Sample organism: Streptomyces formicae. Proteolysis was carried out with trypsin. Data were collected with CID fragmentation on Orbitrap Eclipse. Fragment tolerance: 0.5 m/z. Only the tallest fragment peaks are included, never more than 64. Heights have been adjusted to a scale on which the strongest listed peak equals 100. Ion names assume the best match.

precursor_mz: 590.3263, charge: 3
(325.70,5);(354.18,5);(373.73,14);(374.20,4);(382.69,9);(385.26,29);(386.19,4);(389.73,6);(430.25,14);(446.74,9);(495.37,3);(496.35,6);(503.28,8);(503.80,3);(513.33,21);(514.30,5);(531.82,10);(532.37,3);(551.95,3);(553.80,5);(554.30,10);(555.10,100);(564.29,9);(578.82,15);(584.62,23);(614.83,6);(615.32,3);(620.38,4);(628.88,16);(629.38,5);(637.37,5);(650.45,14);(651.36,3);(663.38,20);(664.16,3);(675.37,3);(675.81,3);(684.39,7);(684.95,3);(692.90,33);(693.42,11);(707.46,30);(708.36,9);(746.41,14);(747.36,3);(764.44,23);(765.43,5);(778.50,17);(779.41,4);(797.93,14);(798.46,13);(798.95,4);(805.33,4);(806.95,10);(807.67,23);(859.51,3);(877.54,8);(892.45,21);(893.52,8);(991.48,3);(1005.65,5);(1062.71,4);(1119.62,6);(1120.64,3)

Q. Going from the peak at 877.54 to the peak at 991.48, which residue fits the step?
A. The spacing comes out at 113.94. That corresponds to asparagine (N), residue mass 114.04.

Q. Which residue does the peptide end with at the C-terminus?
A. Residue: arginine (R).

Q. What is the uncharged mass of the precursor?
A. Taking the proton mass 1.00728 off the m/z and then multiplying by 3 gives 1767.957 Da.

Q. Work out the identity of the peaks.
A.
- 385.26: y(3) +PLR
- 513.33: y(4) +Q
- 650.45: y(5) +H
- 325.70: y(5)^2+
- 707.46: y(6) +G
- 354.18: y(6)^2+
- 778.50: y(7) +A
- 389.73: y(7)^2+
- 892.45: y(8) +N
- 446.74: y(8)^2+
- 1005.65: y(9) +L
- 503.28: y(9)^2+
- 554.30: y(10)^2+ +T
- 675.37: y(13)^2+ +GSV
- 564.29: b(3) +(tmtpro)-DGS
- 663.38: b(4) +V
- 764.44: b(5) +T
- 382.69: b(5)^2+
- 877.54: b(6) +L
- 991.48: b(7) +N
- 1062.71: b(8) +A
- 531.82: b(8)^2+
- 1119.62: b(9) +G
- 628.88: b(10)^2+ +H
- 692.90: b(11)^2+ +Q
- 797.93: b(13)^2+ +PL
- 495.37: y(4)-H2O
- 746.41: b(5)-H2O
- 859.51: b(6)-H2O
- 584.62: prec-H2O^3+
- 386.19: y(3) isotope
- 514.30: y(4) isotope
- 651.36: y(5) isotope
- 708.36: y(6) isotope
- 747.36: b(5)-H2O isotope
- 765.43: b(5) isotope
- 779.41: y(7) isotope
- 893.52: y(8) isotope
- 1120.64: b(9) isotope

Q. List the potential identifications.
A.
* (tmtpro)-DGSVTLNAGHQPLR 99%